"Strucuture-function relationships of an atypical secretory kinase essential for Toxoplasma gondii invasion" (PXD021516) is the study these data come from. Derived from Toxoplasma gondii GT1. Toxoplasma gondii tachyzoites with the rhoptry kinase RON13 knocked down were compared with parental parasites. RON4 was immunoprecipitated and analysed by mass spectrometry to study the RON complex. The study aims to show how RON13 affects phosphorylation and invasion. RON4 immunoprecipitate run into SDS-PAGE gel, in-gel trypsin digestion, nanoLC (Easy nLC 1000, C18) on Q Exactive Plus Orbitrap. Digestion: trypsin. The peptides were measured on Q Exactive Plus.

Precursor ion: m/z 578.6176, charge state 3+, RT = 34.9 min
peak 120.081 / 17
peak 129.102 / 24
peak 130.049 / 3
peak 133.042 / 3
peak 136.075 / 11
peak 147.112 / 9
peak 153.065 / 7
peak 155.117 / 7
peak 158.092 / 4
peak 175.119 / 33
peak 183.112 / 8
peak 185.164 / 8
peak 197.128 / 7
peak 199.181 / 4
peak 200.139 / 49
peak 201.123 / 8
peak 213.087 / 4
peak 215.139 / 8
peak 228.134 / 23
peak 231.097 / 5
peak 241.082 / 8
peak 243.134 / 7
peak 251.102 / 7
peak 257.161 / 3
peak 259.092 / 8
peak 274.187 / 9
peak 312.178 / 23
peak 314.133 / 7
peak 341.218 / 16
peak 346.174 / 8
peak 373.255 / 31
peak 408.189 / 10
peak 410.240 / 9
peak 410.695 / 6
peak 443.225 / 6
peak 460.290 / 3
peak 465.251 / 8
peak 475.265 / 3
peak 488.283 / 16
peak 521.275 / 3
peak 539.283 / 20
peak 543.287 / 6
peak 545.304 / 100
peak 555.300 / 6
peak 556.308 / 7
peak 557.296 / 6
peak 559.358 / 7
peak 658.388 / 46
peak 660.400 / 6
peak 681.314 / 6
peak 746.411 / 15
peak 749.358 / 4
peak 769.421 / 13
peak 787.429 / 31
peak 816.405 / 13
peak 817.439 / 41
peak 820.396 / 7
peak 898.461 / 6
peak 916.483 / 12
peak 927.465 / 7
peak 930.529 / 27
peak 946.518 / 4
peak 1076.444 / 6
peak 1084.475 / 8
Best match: EGKLEC[Carbamidomethyl]TEELGDVVR, secure, 99%
Mods: carbamidomethylation on C6; Monoisotopic mass: 1732.8302 Da; Mass error: +0.5 ppm; Share of listed intensity explained: 44%; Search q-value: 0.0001; Taxon: Toxoplasma gondii; Residues whose order the peaks leave open: E1-E5, C6-E8
Ion assignments: 133.04 is Imm-C(cam), 158.09 is y1-NH3, 175.12 is y1, 213.09 is int. TE-H2O, 215.14 is int. LE-CO, 231.10 is int. TE, 241.08 is int. EE-H2O, 243.13 is int. LE, 257.16 is y2-NH3, 259.09 is int. EE, 274.19 is y2, 373.26 is y3, 410.24 is b4-H2O, 488.28 is y4, 539.28 is b5-H2O, 545.30 is y5, 557.30 is b5, 658.39 is y6, 769.42 is y7-H2O, 787.43 is y7, 898.46 is y8-H2O